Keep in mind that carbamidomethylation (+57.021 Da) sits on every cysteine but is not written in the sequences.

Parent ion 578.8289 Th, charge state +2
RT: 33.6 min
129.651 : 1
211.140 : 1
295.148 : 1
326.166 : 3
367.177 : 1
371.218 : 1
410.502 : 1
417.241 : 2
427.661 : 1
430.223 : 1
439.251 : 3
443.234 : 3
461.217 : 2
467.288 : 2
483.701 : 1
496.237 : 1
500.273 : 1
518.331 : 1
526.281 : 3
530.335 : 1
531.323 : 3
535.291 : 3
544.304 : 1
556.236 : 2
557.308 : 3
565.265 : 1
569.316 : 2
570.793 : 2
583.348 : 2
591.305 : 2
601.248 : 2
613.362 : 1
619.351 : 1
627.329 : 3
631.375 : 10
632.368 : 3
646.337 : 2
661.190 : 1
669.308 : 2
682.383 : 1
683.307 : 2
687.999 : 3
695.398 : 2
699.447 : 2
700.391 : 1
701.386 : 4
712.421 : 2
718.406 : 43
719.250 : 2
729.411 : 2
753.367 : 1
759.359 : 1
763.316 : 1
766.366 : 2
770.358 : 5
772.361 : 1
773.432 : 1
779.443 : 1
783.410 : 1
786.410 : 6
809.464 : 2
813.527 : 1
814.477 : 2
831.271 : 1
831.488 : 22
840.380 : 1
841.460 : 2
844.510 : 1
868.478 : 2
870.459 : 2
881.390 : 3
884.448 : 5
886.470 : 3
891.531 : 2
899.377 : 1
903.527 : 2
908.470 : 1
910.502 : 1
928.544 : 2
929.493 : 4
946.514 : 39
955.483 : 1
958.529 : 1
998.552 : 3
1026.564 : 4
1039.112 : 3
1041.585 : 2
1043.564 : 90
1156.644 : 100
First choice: LPDLSTIELR
Probability: 99%
Could also be: none in contention
Mods: none | Molecular formula: C51H89N13O17 | Calculated monoisotopic mass: 1155.6499 Da | Matched intensity: 70% | Backbone bonds with an ion: 7 of 9 | Species: Periconia digitata | Precursor neutral mass: 1155.643 Da | Residues whose order the peaks leave open: E8-R10
Assignments: 211.140 b2, 326.166 b3, 417.241 y3, 439.251 b4, 526.281 b5, 613.362 y5-H2O, 627.329 b6, 631.375 y5, 700.391 y6-H2O, 701.386 y6-NH3, 718.406 y6, 831.488 y7, 929.493 y8-NH3, 946.514 y8, 1043.564 y9, 1156.644 parent

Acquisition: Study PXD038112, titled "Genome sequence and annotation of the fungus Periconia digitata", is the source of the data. Biological source: Periconia digitata. Experimental condition: strain: Y3 (CNCM I-4278); material: mycelium. For digestion, trypsin was used. Mass spectrometer used: timsTOF Pro.